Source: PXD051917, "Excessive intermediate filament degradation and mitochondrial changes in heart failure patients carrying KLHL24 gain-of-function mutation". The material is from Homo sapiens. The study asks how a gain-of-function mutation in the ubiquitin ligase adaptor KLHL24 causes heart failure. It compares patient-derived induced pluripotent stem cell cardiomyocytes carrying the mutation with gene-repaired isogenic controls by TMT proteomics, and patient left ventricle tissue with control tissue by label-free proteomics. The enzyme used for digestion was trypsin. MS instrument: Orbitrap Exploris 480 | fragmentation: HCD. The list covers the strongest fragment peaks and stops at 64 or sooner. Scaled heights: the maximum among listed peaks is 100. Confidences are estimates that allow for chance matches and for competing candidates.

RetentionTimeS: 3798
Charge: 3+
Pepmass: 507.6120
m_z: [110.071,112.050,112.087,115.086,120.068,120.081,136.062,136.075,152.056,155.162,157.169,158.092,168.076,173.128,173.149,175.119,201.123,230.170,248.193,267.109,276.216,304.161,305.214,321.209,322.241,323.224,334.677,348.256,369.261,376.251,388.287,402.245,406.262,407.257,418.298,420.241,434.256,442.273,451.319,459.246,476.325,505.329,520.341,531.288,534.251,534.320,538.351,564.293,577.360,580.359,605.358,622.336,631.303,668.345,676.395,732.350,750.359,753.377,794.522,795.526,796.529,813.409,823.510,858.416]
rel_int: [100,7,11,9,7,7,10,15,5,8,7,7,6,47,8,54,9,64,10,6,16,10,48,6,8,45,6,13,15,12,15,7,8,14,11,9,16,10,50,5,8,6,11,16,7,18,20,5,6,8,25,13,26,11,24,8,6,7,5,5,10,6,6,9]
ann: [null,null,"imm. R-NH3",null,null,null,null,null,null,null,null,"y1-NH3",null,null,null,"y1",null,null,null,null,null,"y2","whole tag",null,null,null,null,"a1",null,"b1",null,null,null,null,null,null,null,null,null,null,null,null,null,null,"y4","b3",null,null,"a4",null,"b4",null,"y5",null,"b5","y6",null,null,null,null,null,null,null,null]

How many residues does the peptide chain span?
12 residues long.

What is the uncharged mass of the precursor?
1519.814 Da, i.e. (m/z − 1.00728) × 3.

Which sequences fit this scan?
* (+304.21)-ATGAALTPTEER	near certain
Probable co-eluting peptide: (+304.21)-ETSMVHELNR/3 at m/z 507.27, with 402.245 -> y3, 531.288 -> y4, 622.336 -> b3, 668.345 -> y5, 753.377 -> b4